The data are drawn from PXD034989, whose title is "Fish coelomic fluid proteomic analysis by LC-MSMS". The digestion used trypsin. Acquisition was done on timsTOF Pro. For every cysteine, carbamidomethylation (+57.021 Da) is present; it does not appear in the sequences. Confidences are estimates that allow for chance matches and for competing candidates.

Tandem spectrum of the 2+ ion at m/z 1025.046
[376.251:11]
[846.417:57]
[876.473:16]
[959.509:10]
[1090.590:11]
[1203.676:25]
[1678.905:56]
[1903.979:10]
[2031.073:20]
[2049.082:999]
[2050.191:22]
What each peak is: [(376.25, "y3"), (846.42, "y7"), (959.51, "y8"), (1090.59, "b10"), (1203.68, "b11"), (2049.08, "p")]
Candidate: REAPSVSIHLLPEEDTKK (60%)